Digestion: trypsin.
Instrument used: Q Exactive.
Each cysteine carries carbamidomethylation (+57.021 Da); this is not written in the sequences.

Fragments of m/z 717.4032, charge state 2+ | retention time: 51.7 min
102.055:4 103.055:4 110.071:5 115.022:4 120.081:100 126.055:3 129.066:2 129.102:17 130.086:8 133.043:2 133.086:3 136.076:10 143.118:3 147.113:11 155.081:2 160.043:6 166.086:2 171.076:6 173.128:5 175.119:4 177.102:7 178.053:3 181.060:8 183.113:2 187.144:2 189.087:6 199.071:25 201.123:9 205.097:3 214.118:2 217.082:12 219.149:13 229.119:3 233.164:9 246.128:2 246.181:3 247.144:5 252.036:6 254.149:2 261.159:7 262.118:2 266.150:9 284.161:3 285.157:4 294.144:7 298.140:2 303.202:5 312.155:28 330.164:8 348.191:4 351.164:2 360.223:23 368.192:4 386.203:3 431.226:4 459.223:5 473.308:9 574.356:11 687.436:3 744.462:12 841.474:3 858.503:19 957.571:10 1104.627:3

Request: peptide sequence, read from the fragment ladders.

The neutral mass is 1432.792 Da for the 2+ precursor at m/z 717.4032.

The y-ion series, read from the C-terminus, with a start of 19.018 (water plus a proton):
y1 147.113: +128.095 = K
y2 246.181: +99.068 = V
y3 303.202: +57.021 = G
y4 360.223: +57.021 = G
y5 473.308: +113.085 = L/I
y6 574.356: +101.048 = T
y7 687.436: +113.080 = L/I
y8 744.462: +57.026 = G
y9 858.503: +114.041 = N
y10 957.571: +99.068 = V
Mass difference, last y ion to MH+: 476.23 = an unresolved gap

Take a proton (1.007) as the start and read the b series from the N-terminus:
b2 217.082: +216.075 = a gap, perhaps D + T, or E + S
b3 330.164: +113.082 = L/I

Given the precursor mass, the b ion at 330.164 and the y ion at 957.571 break bonds that are 147.07 apart: F

The steps fix <216.075>LFVNGLTLGGVK, where a mass stands for residues that they leave open. Leu and Ile weigh the same, so both are written L.

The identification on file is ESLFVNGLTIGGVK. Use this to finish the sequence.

- ES: calculated 216.075, observed 216.075
Total: 1432.793 Da calculated, 1432.792 Da from the precursor.

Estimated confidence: secure, 99%
Matched peaks: 102.055 (a1+), 120.081 (immonium F), 129.102 (y1-H2O+), 130.086 (y1-NH3+), 147.113 (y1+), 173.128 (SL-CO internal), 183.113 (SL-H2O internal), 189.087 (a2+), 199.071 (b2-H2O+), 201.123 (SL internal), 214.118 (VN internal), 217.082 (b2+), 219.149 (FV-CO internal), 233.164 (LF-CO internal), 246.181 (y2+), 247.144 (FV internal), 261.159 (LF internal), 285.157 (NGL internal), 303.202 (y3+), 312.155 (b3-H2O+), 330.164 (b3+), 348.191 (SLF internal), 360.223 (y4+), 386.203 (NGLT internal), 459.223 (b4-H2O+), 473.308 (y5+), 574.356 (y6+), 687.436 (y7+), 744.462 (y8+), 841.474 (y9-NH3+), 858.503 (y9+), 957.571 (y10+)